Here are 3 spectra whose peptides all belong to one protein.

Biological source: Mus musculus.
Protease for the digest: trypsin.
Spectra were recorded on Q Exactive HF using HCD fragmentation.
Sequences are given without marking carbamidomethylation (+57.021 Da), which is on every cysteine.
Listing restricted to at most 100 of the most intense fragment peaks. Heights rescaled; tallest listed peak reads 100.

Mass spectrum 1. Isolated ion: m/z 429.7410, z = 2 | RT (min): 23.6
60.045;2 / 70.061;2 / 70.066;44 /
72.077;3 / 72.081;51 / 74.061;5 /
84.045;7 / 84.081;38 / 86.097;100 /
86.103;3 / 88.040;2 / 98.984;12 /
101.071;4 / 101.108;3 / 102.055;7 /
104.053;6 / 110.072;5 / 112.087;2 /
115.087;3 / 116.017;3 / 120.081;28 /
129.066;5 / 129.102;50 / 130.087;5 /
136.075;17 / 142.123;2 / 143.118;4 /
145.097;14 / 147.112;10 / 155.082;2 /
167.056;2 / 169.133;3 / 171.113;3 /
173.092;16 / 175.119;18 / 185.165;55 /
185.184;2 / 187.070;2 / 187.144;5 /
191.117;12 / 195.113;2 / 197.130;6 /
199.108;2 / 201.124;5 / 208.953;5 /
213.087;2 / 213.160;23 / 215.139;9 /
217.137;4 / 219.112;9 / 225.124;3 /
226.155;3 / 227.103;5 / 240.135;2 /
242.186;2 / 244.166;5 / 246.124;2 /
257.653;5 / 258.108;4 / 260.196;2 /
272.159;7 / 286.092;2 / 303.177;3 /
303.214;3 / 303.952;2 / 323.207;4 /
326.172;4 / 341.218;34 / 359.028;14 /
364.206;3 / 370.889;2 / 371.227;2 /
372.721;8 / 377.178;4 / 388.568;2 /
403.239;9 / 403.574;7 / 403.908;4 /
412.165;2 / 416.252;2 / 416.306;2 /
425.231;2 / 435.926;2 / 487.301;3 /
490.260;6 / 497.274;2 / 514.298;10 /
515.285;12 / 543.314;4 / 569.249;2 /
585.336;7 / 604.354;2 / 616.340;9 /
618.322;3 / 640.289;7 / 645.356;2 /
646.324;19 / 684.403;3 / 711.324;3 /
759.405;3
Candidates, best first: {"VLMSSPPK": "99%"}
Fragment ions: 60.05 (immonium S) | 70.07 (immonium P) | 72.08 (immonium V) | 84.08 (immonium K-NH3) | 86.10 (immonium L/I) | 101.11 (immonium K) | 104.05 (immonium M) | 129.10 (y1-H2O) | 130.09 (y1-NH3) | 147.11 (y1) | 185.17 (a2) | 195.11 (int. PP) | 213.16 (b2) | 226.16 (y2-H2O) | 244.17 (y2) | 323.21 (y3-H2O) | 341.22 (y3) | 497.27 (y5-H2O) | 515.29 (y5) | 646.32 (y6) | 759.41 (y7)

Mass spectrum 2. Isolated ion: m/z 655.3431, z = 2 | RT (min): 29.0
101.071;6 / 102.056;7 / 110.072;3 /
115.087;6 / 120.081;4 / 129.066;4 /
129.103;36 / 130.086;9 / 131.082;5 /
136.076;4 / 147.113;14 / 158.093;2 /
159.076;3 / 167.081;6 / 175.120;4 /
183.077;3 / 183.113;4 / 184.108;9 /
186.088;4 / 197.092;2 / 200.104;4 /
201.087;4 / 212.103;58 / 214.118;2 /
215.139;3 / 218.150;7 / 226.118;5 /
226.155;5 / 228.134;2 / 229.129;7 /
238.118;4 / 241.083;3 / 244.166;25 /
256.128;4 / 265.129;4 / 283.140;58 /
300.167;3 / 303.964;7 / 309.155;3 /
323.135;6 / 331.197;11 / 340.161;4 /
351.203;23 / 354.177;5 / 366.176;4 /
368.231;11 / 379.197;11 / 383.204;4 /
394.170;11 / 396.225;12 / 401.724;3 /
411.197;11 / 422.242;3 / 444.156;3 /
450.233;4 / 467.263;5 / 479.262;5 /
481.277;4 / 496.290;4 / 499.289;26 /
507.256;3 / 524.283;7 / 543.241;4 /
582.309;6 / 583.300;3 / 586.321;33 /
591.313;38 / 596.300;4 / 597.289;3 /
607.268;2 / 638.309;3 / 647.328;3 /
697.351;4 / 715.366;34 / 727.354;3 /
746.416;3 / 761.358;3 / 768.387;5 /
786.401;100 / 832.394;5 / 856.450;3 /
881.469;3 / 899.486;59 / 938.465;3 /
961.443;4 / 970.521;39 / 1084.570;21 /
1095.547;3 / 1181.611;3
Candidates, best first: {"GAPNALAESPASPK": "99%"}
Fragment ions: 101.07 (a2) | 102.06 (immonium E) | 129.07 (b2) | 129.10 (y1-H2O) | 130.09 (y1-NH3) | 131.08 (int. AS-CO) | 147.11 (y1) | 158.09 (int. NA-CO) | 159.08 (int. AS) | 183.08 (int. AE-H2O) | 184.11 (int. PN-CO) | 186.09 (int. NA) | 201.09 (int. AE) | 212.10 (int. PN) | 226.12 (b3) | 226.16 (y2-H2O) | 238.12 (int. SPA-H2O) | 244.17 (y2) | 256.13 (int. SPA) | 283.14 (int. APN) | 323.14 (b4-NH3) | 331.20 (y3) | 340.16 (b4) | 354.18 (int. APNA) | 383.20 (a5) | 394.17 (b5-NH3) | 396.23 (int. PNAL) | 411.20 (b5) | 467.26 (int. PNALA) | 481.28 (y5-H2O) | 496.29 (a6) | 499.29 (y5) | 507.26 (b6-NH3) | 524.28 (b6) | 582.31 (y12-H2O(2+)) | 586.32 (y6) | 591.31 (y12(2+)) | 697.35 (y7-H2O) | 715.37 (y7) | 768.39 (y8-H2O) | 786.40 (y8) | 881.47 (y9-H2O) | 899.49 (y9) | 970.52 (y10) | 1084.57 (y11) | 1181.61 (y12)

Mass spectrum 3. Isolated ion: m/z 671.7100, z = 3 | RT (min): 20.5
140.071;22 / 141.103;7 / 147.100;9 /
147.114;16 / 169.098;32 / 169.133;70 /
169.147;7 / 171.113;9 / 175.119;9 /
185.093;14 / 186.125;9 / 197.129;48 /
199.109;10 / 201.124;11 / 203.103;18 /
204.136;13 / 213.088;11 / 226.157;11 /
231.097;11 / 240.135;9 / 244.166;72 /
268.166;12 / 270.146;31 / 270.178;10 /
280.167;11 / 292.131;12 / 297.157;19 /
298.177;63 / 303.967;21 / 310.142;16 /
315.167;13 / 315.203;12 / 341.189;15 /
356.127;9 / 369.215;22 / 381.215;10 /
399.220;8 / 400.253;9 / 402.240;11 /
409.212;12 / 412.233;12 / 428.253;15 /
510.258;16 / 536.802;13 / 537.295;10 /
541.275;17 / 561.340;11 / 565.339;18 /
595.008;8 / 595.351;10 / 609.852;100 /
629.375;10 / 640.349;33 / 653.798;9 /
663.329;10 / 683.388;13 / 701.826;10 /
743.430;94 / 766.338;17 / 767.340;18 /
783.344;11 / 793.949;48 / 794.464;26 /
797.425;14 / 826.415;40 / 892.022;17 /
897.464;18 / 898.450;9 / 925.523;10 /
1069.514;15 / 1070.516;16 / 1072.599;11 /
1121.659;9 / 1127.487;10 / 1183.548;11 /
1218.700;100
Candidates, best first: {"ETPVTPAVPPVKNPSSHKK": "99%"}
Fragment ions: 147.11 (y1) | 203.10 (a2) | 213.09 (b2-H2O) | 231.10 (b2) | 268.17 (int. PAV) | 270.15 (int. TPA) | 280.17 (int. TPV-H2O) | 298.18 (int. TPV) | 310.14 (b3-H2O) | 369.22 (int. VTPA) | 399.22 (y7(2+)) | 409.21 (b4-H2O) | 510.26 (b5-H2O) | 561.34 (int. PAVPPV) | 565.34 (int. PVTPAV) | 609.85 (y11(2+)) | 683.39 (y6) | 743.43 (y14(2+)) | 793.95 (y15(2+)) | 797.43 (y7) | 892.02 (y17(2+)) | 925.52 (y8) | 1121.66 (y10) | 1218.70 (y11)
Another precursor seems to contribute: ASNGDAWVEAHGK [z=2] - 204.14 (y2) | 412.23 (y4) | 541.28 (y5) | 897.46 (y8) | 1069.51 (y10) | 1183.55 (y11)

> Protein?
Nascent polypeptide-associated complex subunit alpha, muscle-specific form (Naca, P70670).